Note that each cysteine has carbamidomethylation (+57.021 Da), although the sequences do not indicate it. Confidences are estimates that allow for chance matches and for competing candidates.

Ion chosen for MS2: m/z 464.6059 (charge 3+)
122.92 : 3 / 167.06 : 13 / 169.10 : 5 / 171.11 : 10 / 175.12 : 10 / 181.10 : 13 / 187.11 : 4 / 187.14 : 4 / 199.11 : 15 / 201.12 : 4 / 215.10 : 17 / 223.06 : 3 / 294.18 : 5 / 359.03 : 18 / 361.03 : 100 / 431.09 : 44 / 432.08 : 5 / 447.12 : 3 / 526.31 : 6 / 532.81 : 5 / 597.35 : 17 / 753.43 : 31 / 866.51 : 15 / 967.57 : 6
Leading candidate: VDLPTIGVATIHR
Est. probability: 99%
Could also be: none in contention
Molecular formula: C62H106N18O18
Bonds covered: 7 of 12
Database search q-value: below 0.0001
Protein's organism: Caulobacter vibrioides
Neutral mass: 1390.796 Da
Peak labels:
| m/z | ion |
|---|---|
| 175.12 | y1 |
| 187.11 | a2 |
| 215.10 | b2 |
| 526.31 | y4 |
| 532.81 | y10(2+) |
| 597.35 | y5 |
| 753.43 | y7 |
| 967.57 | y9 |

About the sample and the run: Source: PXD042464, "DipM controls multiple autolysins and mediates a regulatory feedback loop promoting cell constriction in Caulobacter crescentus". The biological material was derived from Caulobacter vibrioides. Sample details: strain: NA1000 derivative; material: cells; extract: anti-FLAG co-immunoprecipitation after formaldehyde crosslinking. Proteolytic enzyme: trypsin. The mass spectrometer used was Q Exactive Plus, with HCD as the fragmentation method.